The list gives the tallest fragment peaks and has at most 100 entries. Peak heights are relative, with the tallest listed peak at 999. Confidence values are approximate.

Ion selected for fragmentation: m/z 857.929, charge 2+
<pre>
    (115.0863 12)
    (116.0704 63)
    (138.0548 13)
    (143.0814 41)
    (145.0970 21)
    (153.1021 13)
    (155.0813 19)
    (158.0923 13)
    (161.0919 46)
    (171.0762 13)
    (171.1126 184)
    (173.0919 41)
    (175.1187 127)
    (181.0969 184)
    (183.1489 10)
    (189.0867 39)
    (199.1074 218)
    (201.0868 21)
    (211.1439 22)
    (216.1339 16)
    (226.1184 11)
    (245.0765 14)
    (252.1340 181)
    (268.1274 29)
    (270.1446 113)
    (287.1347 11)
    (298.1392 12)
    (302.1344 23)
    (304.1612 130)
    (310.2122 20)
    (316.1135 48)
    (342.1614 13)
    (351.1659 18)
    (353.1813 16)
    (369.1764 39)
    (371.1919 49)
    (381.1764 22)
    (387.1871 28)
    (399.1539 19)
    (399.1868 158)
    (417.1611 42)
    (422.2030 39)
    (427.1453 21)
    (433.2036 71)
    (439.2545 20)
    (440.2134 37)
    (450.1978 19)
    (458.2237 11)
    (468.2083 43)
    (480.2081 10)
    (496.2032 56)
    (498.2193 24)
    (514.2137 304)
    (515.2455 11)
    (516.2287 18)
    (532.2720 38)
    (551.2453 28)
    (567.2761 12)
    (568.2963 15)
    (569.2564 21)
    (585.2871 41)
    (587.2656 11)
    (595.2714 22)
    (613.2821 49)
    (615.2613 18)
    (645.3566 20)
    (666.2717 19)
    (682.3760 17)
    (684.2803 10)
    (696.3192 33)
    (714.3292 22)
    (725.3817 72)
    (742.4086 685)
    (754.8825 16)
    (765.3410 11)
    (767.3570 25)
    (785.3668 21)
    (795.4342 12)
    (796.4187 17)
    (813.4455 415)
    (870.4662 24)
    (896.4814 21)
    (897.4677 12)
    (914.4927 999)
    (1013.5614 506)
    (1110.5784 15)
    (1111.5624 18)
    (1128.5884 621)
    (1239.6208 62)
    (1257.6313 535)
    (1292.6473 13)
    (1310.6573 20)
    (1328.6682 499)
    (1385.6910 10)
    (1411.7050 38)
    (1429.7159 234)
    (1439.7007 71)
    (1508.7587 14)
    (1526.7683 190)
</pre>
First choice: STPTAEDVTAPLVEER (prob. 0.99)
Modified residues: none | Calculated mass: 1713.8421 Da | Matched intensity: 89% | Bonds covered: 14 of 15 | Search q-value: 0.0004 | Order taken from the database: S1-T2
Fragment matches: internal TA-CO (145.10) | internal TA-H2O (155.08) | y1-NH3 (158.09) | a2 (161.09) | b2-H2O (171.08) | internal TP-CO (171.11) | internal TA (173.09) | y1 (175.12) | internal TP-H2O (181.10) | internal PL-CO (183.15) | b2 (189.09) | internal TP (199.11) | internal AE (201.09) | internal PL (211.14) | internal ED (245.08) | internal PTA-H2O (252.13) | b3-H2O (268.13) | internal PTA (270.14) | y2-NH3 (287.13) | internal TAE (302.13) | y2 (304.16) | internal PLV (310.21) | internal AED (316.11) | b4-H2O (369.18) | internal TPTA (371.19) | b4 (387.19) | internal PTAE (399.19) | internal TAED (417.16) | y3 (433.20) | internal PLVE (439.25) | b5-H2O (440.21) | b5 (458.22) | internal PTAED (514.21) | y4-NH3 (515.25) | y4 (532.27) | internal PLVEE (568.30) | b6-H2O (569.26) | b6 (587.27) | internal PTAEDV (613.28) | y5 (645.36) | b7-H2O (684.28) | y6-NH3 (725.38) | y6 (742.41) | y14-H2O++ (754.88) | y7-H2O (795.43) | y7-NH3 (796.42) | y7 (813.45) | y8-H2O (896.48) | y8-NH3 (897.47) | y8 (914.49) | y9 (1013.56) | y10-H2O (1110.58) | y10-NH3 (1111.56) | y10 (1128.59) | y11-H2O (1239.62) | y11 (1257.63) | y12-H2O (1310.66) | y12 (1328.67) | b14 (1411.71) | y13 (1429.72) | y14-H2O (1508.76) | y14 (1526.77)

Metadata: Organism: Rattus norvegicus. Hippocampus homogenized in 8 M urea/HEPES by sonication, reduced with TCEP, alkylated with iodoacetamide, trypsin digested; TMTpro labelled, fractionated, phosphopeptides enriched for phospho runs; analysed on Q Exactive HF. Experimental condition: material: hippocampus; time: young adult (8 weeks old at start); tmt mix: ethanol gavage and water gavage rats; fraction: 22. Digestion enzyme: trypsin. The measurements were made on Q Exactive HF.